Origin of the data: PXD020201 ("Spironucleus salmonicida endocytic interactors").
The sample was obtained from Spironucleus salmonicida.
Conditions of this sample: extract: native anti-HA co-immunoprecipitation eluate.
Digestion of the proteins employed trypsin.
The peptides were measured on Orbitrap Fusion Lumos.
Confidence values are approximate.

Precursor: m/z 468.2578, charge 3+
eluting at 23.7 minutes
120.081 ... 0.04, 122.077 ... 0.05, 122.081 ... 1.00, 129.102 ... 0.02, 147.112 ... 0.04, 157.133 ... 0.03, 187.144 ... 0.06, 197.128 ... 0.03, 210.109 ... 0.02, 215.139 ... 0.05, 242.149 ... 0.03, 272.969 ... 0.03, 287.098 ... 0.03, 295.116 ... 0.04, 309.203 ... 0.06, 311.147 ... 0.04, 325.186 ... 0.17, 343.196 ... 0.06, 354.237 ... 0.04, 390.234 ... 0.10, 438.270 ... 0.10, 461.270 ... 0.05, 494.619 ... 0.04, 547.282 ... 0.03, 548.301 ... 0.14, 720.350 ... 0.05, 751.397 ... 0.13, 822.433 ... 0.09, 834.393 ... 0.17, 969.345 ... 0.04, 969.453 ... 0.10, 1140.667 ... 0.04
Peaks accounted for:
m/z 147.112: y1
m/z 390.234: y4
m/z 461.270: y5
m/z 548.301: y6
m/z 720.350: y8
m/z 834.393: y10
m/z 242.149: b3
m/z 343.196: b4
m/z 129.102: y1-H2O
m/z 325.186: b4-H2O
m/z 438.270: b5-H2O
m/z 287.098: internal-GGGD
Interpretation: GAITIIGGGDSATAAK
How sure: secure
Modifications: none; Elemental formula: C59H103N17O22; Precursor mass error: +3.7 ppm; Cleavages seen: 8 of 15; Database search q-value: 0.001; Order not shown by the fragments: G1-I3, G9-D10, T13-A15